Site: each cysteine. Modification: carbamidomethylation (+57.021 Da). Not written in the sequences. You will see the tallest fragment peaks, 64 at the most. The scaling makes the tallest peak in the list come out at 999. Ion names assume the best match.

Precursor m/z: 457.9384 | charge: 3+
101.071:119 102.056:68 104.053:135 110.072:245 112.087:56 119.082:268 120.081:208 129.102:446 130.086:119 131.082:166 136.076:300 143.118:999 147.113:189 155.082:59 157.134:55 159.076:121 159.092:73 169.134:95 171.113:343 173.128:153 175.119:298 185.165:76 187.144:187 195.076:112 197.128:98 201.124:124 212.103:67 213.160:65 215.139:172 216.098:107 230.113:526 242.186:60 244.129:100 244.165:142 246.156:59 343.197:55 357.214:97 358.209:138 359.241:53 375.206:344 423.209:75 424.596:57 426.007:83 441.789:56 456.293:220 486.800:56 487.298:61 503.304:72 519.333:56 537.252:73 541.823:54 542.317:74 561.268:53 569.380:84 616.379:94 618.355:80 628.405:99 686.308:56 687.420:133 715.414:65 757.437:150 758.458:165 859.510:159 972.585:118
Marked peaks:
y(1) +K: 147.113
y(3) +PM: 375.206
y(4) +K: 503.304
y(5) +L: 616.379
y(6) +A: 687.420
y(7) +A: 758.458
y(8) +T: 859.510
y(9) +L: 972.585
y(9)²⁺: 486.800
b(2) +AV: 171.113
y(1)-H2O: 129.102
y(1)-NH3: 130.086
y(10)-H2O²⁺: 541.823
y(10)-NH3²⁺: 542.317
a(2): 143.118
a(3): 244.165
int. TAA: 244.129
int. TQL: 343.197
int. LTAA: 357.214
immonium Q: 101.071
immonium M: 104.053
y(9)²⁺ isotope: 487.298
Putative peptide: AVTQLTAALKPMK (very high, 99%)
Mods: none
Chemical formula: C61H110N16O17S
Theoretical neutral mass: 1370.7956 Da
Mass error: -1.6 ppm
Bonds covered: 9 of 12
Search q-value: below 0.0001
Observed mass: 1370.793 Da
Order taken from the database: A1-V2, T3-Q4, P11-M12

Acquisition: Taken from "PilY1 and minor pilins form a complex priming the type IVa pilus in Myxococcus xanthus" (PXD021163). The origin of the sample is Myxococcus xanthus DK 1622. Sample details: strain: DK1622 derivative. Proteolytic enzyme: trypsin. The mass spectrometer was Q Exactive.